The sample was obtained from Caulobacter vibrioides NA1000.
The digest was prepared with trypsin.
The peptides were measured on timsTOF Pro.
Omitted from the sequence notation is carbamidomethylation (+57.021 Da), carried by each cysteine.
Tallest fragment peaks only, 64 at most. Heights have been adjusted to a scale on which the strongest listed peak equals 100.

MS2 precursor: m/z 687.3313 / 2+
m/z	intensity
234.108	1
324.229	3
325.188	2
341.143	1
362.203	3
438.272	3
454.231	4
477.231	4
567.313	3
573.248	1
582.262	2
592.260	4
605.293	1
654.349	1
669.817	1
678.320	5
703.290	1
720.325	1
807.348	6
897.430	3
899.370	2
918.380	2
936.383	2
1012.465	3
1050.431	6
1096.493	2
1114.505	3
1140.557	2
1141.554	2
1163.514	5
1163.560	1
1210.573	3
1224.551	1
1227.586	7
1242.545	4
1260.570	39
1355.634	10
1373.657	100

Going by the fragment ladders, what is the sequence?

From precursor m/z 687.3313 and charge 2+, the neutral mass comes to 1372.648 Da.

The y ladder begins at 19.018 (water plus a proton) and is read from the C-terminus:
y2 234.108: +215.090 = a gap, perhaps N + T, or Q + S
y3 362.203: +128.095 = K
y4 477.231: +115.028 = D
y5 592.260: +115.029 = D
y6 720.325: +128.065 = Q
y7 807.348: +87.023 = S
y8 936.383: +129.035 = E
y9 1050.431: +114.048 = N
y10 1163.514: +113.083 = L/I
y11 1260.570: +97.056 = P
From: last y ion; to: whole peptide (MH+); difference: 113.09 = L/I

The b-ion series, read from the N-terminus, with a start of 1.007 (one proton):
b? 324.229: +323.222 = residues left unassigned
b? 438.272: +114.043 = N
b? 567.313: +129.041 = E
b? 654.349: +87.036 = S
b? 897.430: +243.081 = a gap, perhaps D + Q, or E + N, or G + W
b? 1012.465: +115.035 = D
b? 1140.557: +128.092 = K
b? 1227.586: +87.029 = S
Remaining mass between the last b ion and MH+ - H2O: 128.06 = Q

matched_peptide = IPLNESQDDKSQ; calculated_mass = 1372.647 Da. Caveat: nothing in these steps tells L from I.

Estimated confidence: very strong, 99%
Annotation: 234.108 y2; 324.229 b3; 325.188 internal PLN; 362.203 y3; 438.272 b4; 454.231 internal PLNE; 477.231 y4; 567.313 b5; 573.248 y10-H2O^2+; 582.262 y10^2+; 592.260 y5; 605.293 b11-H2O^2+; 654.349 b6; 678.320 precursor-H2O^2+; 703.290 y6-NH3; 720.325 y6; 807.348 y7; 897.430 b8; 918.380 y8-H2O; 936.383 y8; 1012.465 b9; 1050.431 y9; 1140.557 b10; 1163.514 y10; 1210.573 b11-NH3; 1227.586 b11; 1242.545 y11-H2O; 1260.570 y11; 1373.657 precursor